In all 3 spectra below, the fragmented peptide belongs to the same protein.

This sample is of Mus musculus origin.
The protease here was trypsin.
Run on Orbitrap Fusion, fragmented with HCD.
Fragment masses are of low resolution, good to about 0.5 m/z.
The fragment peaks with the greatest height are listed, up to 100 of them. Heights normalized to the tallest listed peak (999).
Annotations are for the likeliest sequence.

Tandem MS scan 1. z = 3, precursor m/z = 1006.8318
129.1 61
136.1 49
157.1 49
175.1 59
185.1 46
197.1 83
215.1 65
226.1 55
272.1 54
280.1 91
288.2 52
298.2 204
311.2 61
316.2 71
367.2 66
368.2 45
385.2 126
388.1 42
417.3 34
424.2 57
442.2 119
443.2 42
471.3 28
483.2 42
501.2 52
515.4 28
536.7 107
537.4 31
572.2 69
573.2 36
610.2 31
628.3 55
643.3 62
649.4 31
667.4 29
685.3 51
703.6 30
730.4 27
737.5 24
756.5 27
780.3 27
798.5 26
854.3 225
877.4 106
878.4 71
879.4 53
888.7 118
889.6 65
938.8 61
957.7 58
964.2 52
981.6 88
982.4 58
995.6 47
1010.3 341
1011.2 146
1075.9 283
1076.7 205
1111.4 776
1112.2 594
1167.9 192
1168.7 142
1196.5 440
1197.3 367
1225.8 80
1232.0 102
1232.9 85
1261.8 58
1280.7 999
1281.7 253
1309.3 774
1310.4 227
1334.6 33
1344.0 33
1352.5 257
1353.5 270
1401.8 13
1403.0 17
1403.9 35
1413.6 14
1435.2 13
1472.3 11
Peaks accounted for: 1111.4 -> y(20)^2; 1196.5 -> y(22)^2; 1010.3 -> y(18)^2; 1075.9 -> y(19)^2; 1352.5 -> y(26)^2; 298.2 -> b(3)-H2O; 1167.9 -> y(21)^2; 385.2 -> b(4)-H2O; 442.2 -> b(5)-H2O; 888.7 -> y(15)^2; 877.4 -> y(7); 1232.0 -> y(23)^2; 981.6 -> y(17)^2; 197.1 -> b(2)-H2O; 316.2 -> b(3); 878.4 -> y(7) iso1; 215.1 -> b(2); 643.3 -> y(5); 175.1 -> y(1); 628.3 -> b(7); 685.3 -> b(8); 157.1 -> y(1)-H2O; 443.2 -> b(5)-H2O iso1; 417.3 -> y(3); 610.2 -> b(7)-H2O; 667.4 -> b(8)-H2O; 730.4 -> y(6); 780.3 -> b(9)-H2O
Candidates, best first:
1) (ac)-ATTSGPAGIAMGSVGSLLERQDFSPEELR | 0.99

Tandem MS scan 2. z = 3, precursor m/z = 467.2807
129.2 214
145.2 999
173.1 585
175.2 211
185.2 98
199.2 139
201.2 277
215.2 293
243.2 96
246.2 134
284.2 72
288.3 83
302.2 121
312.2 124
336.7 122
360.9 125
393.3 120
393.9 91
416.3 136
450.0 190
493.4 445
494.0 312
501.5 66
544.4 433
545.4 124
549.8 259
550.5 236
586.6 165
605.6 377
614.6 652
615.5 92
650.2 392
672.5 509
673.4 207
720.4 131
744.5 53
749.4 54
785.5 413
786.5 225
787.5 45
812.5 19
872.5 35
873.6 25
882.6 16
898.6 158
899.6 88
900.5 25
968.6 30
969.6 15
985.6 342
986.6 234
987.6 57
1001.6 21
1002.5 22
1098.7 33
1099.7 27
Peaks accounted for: 145.2 -> a(2); 614.6 -> y(10)^2; 173.1 -> b(2); 672.5 -> y(5); 544.4 -> y(4); 785.5 -> y(6); 650.2 -> y(11)^2; 985.6 -> y(8); 549.8 -> y(9)^2; 986.6 -> y(8) iso1; 786.5 -> y(6) iso1; 175.2 -> y(1); 673.4 -> y(5) iso1; 450.0 -> y(7)^2; 898.6 -> y(7); 416.3 -> y(3); 545.4 -> y(4) iso1; 336.7 -> y(5)^2; 302.2 -> b(3); 393.3 -> y(6)^2; 899.6 -> y(7) iso1; 288.3 -> y(2); 284.2 -> b(3)-H2O; 1098.7 -> y(9); 968.6 -> y(8)-NH3; 1099.7 -> y(9) iso1; 969.6 -> y(8)-NH3 iso1
Candidates, best first:
1) TAEISLLKQQLR | 0.99

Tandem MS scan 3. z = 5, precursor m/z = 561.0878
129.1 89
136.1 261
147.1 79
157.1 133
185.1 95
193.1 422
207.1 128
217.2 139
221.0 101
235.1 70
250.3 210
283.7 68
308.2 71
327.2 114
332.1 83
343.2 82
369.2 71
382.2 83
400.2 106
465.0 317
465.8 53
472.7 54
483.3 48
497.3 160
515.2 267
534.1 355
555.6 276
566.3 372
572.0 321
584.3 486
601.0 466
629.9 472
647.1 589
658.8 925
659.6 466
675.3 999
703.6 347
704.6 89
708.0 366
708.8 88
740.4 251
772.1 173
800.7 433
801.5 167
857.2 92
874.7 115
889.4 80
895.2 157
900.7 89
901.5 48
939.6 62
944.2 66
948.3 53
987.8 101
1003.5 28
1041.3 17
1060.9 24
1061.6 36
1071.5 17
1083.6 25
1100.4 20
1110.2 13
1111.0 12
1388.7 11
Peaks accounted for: 658.8 -> y(19)^3; 647.1 -> y(12)^2; 584.3 -> b(7); 629.9 -> y(18)^3; 601.0 -> y(17)^3; 800.7 -> y(15)^2; 566.3 -> b(7)-H2O; 708.0 -> y(20)^3; 534.1 -> y(15)^3; 703.6 -> y(13)^2; 572.0 -> y(16)^3; 465.0 -> y(9)^2; 515.2 -> y(14)^3; 740.4 -> y(21)^3; 250.3 -> y(4)^2; 772.1 -> y(14)^2; 497.3 -> b(6); 157.1 -> a(2) or y(1)-H2O; 400.2 -> b(5); 987.8 -> y(19)^2; 185.1 -> b(2); 857.2 -> y(16)^2; 900.7 -> y(17)^2; 382.2 -> b(5)-H2O; 343.2 -> y(3) or b(4); 944.2 -> y(18)^2; 1060.9 -> y(20)^2
Candidates, best first:
1) SPGTGPSPFSSSLGHINHLGGSLDRAPR | 0.99

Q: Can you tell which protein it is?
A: NEDD4-binding protein 3 (N4bp3, Q8C7U1).

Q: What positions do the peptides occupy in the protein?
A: ATTSGPAGIAMGSVGSLLERQDFSPEELR (2-30), SPGTGPSPFSSSLGHINHLGGSLDRAPR (194-221), TAEISLLKQQLR (367-378).

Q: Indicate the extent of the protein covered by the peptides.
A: covered=69; length=537 residues; coverage=13%